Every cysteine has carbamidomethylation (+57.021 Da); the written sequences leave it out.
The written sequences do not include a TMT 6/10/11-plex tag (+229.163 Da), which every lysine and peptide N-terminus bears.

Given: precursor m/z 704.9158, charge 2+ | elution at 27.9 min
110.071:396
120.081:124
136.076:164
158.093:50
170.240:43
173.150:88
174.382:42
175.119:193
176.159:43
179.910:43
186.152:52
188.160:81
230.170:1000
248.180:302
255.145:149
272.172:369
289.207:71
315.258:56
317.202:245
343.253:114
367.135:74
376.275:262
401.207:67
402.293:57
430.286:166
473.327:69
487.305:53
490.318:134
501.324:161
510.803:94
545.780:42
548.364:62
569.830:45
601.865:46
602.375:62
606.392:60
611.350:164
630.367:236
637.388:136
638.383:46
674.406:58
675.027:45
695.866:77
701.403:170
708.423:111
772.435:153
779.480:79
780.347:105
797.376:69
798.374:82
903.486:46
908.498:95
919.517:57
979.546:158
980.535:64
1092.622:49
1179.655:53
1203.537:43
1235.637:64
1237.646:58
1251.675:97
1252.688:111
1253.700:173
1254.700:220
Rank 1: SIAEAAFNK
Assignment confidence: 0.99
PTMs: only the fixed ones
Chemical formula: C58[13C]8H107N13[15N]2O18
Theoretical neutral mass: 1407.8128 Da
Mass error: +3.0 ppm
Share of listed intensity explained: 45%
Bond coverage: 8 of 8
Protein's organism: Escherichia coli
Precursor neutral mass: 1407.817 Da
Cleavage: one end was not made by the enzyme
Order not fixed by the main ion series: none
Fragment assignments:
F immonium: 120.081
tag ion: 230.170
a1+: 289.207
b1+: 317.202
y1+: 376.275
a2+: 402.293
b2+: 430.286
a3+: 473.327
y2+: 490.318
b3+: 501.324
a4+: 602.375
b4+: 630.367
y3+: 637.388
b5+: 701.403
y4+: 708.423
b6+: 772.435
y6+: 908.498
b7+: 919.517
y7+: 979.546
y8+: 1092.622

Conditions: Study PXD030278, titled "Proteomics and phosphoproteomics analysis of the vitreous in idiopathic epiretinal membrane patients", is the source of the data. This sample is of Homo sapiens origin. Conditions of this sample: material: vitreous humor. The protease here was trypsin. Instrument = Orbitrap Exploris 480; fragmentation = HCD.